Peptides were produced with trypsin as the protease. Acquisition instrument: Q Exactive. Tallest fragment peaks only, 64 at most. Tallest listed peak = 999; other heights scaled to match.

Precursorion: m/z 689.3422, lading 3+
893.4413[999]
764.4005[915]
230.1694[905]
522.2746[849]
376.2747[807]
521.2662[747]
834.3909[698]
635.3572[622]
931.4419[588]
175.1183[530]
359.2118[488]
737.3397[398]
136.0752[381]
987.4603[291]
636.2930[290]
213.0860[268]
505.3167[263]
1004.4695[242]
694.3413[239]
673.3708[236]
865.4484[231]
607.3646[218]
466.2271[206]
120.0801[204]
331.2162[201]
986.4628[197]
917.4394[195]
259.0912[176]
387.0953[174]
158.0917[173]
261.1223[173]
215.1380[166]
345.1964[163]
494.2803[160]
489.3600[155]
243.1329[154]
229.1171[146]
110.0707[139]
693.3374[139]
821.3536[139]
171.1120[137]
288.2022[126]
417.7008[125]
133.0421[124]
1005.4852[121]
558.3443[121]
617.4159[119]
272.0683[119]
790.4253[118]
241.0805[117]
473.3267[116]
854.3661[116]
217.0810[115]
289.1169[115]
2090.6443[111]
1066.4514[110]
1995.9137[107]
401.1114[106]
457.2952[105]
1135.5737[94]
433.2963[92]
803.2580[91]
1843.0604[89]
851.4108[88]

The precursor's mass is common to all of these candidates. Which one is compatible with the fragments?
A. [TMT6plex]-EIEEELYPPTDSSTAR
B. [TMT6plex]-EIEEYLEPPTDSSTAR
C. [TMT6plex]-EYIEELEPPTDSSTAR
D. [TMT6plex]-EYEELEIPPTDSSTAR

C, which is [TMT6plex]-EYIEELEPPTDSSTAR. Matched b and y fragment ions: 10 for A, 11 for B, 14 for C and 12 for D.

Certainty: 0.99
Annotated peaks:
136.0752,Imm-Y
158.0917,y1-NH3
175.1183,y1
215.1380,internal-IE-CO
217.0810,internal-TD
230.1694,whole tag
241.0805,internal-EE-H2O
243.1329,internal-IE
259.0912,internal-EE
331.2162,a1
359.2118,b1
417.7008,y8 2+
466.2271,y9 2+
494.2803,a2
521.2662,y5
522.2746,b2
607.3646,a3
635.3572,b3
636.2930,y6
737.3397,y7
764.4005,b4
834.3909,y8
865.4484,a5
893.4413,b5
931.4419,y9
1135.5737,b7